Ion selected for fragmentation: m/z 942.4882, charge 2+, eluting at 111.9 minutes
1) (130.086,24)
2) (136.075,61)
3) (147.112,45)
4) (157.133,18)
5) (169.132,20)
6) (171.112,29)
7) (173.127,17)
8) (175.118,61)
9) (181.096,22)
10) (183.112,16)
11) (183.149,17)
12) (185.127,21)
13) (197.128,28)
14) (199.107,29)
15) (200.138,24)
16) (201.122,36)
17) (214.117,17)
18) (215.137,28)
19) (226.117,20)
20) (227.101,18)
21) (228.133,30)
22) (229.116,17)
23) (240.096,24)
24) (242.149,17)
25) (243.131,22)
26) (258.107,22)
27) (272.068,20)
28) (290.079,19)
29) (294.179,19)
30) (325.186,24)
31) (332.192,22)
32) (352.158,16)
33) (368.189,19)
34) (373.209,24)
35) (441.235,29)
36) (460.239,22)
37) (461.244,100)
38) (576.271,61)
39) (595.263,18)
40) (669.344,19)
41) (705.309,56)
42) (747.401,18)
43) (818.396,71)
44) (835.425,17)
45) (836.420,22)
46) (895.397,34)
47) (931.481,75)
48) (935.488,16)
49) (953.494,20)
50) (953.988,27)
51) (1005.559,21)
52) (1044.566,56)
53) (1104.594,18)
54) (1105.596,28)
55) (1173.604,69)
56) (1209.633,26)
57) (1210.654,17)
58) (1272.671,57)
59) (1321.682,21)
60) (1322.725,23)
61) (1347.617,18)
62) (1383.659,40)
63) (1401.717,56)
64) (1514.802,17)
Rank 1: GNPTLEVEILLEDGASAR
Match confidence: 99%
Modifications: none
Elemental formula: C80H134N22O30
Monoisotopic mass: 1882.9636 Da
Explained intensity: 41%
Observed mass: 1882.962 Da
What each peak is: {"y1": 175.118, "y5": 461.244, "y6": 576.271, "y7": 705.309, "y8": 818.396, "y9": 931.481, "y10": 1044.566, "y11": 1173.604, "y12": 1272.671, "y13": 1401.717, "y14": 1514.802, "b9": 953.494, "b4-H2O": 352.158, "b9-H2O": 935.488, "internal-PTLE": 441.235, "internal-PTLEVE": 669.344}

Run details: The protease used was trypsin. Peptides were fragmented with HCD and the spectra were recorded on Q Exactive Plus.